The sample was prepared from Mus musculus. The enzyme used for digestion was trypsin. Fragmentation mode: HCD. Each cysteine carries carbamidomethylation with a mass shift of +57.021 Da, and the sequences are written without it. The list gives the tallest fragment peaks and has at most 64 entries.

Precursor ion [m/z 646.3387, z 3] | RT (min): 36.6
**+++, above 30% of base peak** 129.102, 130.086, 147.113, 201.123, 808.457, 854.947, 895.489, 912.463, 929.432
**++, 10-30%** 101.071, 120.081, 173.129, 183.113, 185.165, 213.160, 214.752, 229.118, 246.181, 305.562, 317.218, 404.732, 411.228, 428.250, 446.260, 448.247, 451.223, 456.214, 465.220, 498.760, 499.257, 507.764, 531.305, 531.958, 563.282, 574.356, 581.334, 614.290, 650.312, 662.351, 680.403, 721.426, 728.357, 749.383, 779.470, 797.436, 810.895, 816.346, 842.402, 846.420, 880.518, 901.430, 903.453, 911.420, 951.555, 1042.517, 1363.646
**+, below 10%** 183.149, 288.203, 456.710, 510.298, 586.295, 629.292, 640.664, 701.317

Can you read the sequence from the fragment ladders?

The precursor, m/z 646.3387 with charge state 3+, has neutral mass 1935.994 Da.

Reading from the C-terminal end, the y series starts at water plus a proton (19.018):
y1 147.113: +128.095 = K
y2 246.181: +99.068 = V
y3 317.218: +71.037 = A
y4 446.260: +129.042 = E
y5 574.356: +128.096 = K
y6 721.426: +147.070 = F
y7 808.457: +87.031 = S
y8 895.489: +87.032 = S
Gap between the last y ion and the whole peptide (MH+): 1041.51 = unidentified residues

b series (read from the N-terminus; start 1.007, a proton):
b2 229.118: +228.111 = a gap (could be D + L/I, or E + V, or M + P, in either order)
b ion 629.292: +400.174 = unidentified residues
b ion 728.357: +99.065 = V
b ion 842.402: +114.045 = N
b ion 929.432: +87.030 = S
b ion 1042.517: +113.085 = L/I
b ion 1363.646: +321.129 = unidentified residues

The steps fix [228.111 Da][400.174 Da]VNSLSSFKEAVK, where a mass stands for residues that they leave open. L is written for L/I.

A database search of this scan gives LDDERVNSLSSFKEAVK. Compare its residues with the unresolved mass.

228.111 = LD (calculated 228.111)
400.174 = DER (calculated 400.171)
The peptide's calculated mass is 1935.990 Da.

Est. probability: 0.99
Peak assignments: [(147.113, "y1"), (246.181, "y2"), (317.218, "y3"), (446.260, "y4"), (574.356, "y5"), (721.426, "y6"), (808.457, "y7"), (404.732, "y7^2"), (895.489, "y8"), (448.247, "y8^2"), (797.436, "y14^2"), (531.958, "y14^3"), (854.947, "y15^2"), (912.463, "y16^2"), (229.118, "b2"), (629.292, "b5"), (728.357, "b6"), (842.402, "b7"), (929.432, "b8"), (465.220, "b8^2"), (1042.517, "b9"), (1363.646, "b12"), (810.895, "b14^2"), (846.420, "b15^2"), (129.102, "y1-H2O"), (130.086, "y1-NH3"), (428.250, "y4-H2O"), (903.453, "y16-H2O^2"), (911.420, "b8-H2O"), (456.214, "b8-H2O^2"), (456.710, "b8-NH3^2"), (201.123, "a2"), (901.430, "a8"), (640.664, "p-NH3^3"), (499.257, "internal ERVN"), (120.081, "imm(F)")]